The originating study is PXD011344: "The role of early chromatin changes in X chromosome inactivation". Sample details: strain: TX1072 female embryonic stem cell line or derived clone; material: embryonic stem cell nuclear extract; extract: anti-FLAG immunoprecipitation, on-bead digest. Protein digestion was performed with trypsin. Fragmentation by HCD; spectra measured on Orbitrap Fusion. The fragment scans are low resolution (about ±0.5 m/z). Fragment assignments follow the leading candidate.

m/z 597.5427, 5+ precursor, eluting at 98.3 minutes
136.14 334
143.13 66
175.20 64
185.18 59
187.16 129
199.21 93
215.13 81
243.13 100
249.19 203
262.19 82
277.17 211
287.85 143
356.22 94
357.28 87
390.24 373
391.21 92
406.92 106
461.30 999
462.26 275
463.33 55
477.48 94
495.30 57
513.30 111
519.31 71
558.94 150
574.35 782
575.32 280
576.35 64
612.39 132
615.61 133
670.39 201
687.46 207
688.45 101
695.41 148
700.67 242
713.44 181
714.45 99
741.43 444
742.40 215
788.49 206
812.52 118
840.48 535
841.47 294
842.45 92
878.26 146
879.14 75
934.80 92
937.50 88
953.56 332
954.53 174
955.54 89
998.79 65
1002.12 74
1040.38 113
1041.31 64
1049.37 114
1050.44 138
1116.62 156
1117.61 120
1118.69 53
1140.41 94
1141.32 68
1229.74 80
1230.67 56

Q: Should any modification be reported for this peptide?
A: Negative.

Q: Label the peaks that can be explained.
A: 175.20 is y1 | 262.19 is y2 | 390.24 is y3 | 461.30 is y4 | 574.35 is y5 | 287.85 is y5²⁺ | 687.46 is y6 | 788.49 is y7 | 1117.61 is y10 | 700.67 is y13²⁺ | 878.26 is y16²⁺ | 934.80 is y17²⁺ | 670.39 is b6 | 741.43 is b7 | 840.48 is b8 | 953.56 is b9 | 477.48 is b9²⁺ | 1116.62 is b10 | 558.94 is b10²⁺ | 1229.74 is b11 | 615.61 is b11²⁺ | 998.79 is b18²⁺ | 1049.37 is b19²⁺ | 937.50 is b26³⁺ | 143.13 is a2 | 713.44 is a7 | 812.52 is a8 or y15-H2O²⁺ | 136.14 is imm(Y) | 391.21 is y3 isotope | 462.26 is y4 isotope | 575.32 is y5 isotope | 688.45 is y6 isotope | 742.40 is b7 isotope | 954.53 is b9 isotope | 1118.69 is y10 isotope | 1230.67 is b11 isotope

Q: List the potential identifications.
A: GLVREDAVLYLLEIPKGETVTILAQSR (prob. 99%)

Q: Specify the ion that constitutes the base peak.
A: m/z: 461.30 | Ion: y4 | Description: the last 4 residues (AQSR), charge 1+

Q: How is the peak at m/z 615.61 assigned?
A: m/z 615.61 is assigned as b11²⁺, that is, the first 11 residues (GLVREDAVLYL), charge 2+.